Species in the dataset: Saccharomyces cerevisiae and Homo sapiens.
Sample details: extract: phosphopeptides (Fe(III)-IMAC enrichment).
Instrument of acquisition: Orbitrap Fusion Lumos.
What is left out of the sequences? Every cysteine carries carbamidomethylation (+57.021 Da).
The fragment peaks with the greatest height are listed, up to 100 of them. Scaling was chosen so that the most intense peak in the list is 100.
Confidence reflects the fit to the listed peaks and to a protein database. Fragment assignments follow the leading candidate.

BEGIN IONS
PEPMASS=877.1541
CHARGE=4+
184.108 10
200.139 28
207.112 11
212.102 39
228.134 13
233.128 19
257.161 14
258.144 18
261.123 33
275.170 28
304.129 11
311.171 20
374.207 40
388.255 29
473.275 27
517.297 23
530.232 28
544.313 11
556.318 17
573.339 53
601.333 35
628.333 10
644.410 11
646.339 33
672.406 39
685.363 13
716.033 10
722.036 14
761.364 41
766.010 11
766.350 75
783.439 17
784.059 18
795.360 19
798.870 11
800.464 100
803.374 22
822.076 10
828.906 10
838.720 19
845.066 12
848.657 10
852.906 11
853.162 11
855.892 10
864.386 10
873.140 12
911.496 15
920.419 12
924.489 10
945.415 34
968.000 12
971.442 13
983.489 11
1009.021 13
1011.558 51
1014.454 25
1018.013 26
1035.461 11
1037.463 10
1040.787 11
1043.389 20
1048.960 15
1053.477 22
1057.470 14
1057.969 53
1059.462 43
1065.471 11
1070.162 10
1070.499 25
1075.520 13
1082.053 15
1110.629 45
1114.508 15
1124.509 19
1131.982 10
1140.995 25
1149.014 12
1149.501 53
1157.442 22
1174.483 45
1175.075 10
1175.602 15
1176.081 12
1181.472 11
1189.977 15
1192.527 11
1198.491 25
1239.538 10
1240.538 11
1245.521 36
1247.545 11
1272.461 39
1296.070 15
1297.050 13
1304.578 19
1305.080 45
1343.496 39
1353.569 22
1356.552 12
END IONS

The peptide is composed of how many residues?
It contains 30 residues.

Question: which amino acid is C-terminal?
Lysine, K.

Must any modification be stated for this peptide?
Affirmative: phosphorylation on S23.

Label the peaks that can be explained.
275.170 is y2, 388.255 is y3, 517.297 is y4, 646.339 is y5, 761.364 is y6, 1043.389 is y8, 1157.442 is y9, 1272.461 is y10, 1343.496 is y11, 1198.491 is y20²⁺, 1353.569 is y23²⁺, 200.139 is b2, 573.339 is b5, 672.406 is b6, 800.464 is b7, 1011.558 is b9, 1110.629 is b10, 1082.053 is b19²⁺, 1175.075 is b21²⁺, 257.161 is y2-H2O, 258.144 is y2-NH3, 628.333 is y5-H2O, 1059.462 is y9-H3PO4, 530.232 is y9-H3PO4²⁺, 1174.483 is y10-H3PO4, 1245.521 is y11-H3PO4, 1149.501 is y20-H3PO4²⁺, 1189.977 is y20-NH3²⁺, 1304.578 is y23-H3PO4²⁺, 783.439 is b7-NH3, 1009.021 is b18-H2O²⁺, 644.410 is a6, 184.108 is int. PN-CO, 212.102 is int. PN, 228.134 is int. VQ, 233.128 is int. PY-CO, 261.123 is int. PY, 311.171 is int. PNV, 374.207 is int. PYL, 473.275 is int. PYLV, 601.333 is int. PYLVQ, 1305.080 is y23-H3PO4²⁺ iso1

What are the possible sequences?
KAPYLVQPNVPEKHNMSTQADNS[Phospho]DDEELQK
P(correct): 99%

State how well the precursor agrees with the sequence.
With a calculated m/z of 877.1540, the error comes to +0.1 ppm.

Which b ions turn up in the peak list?
b2, b5, b6, b7, b9, b10, b19 and b21.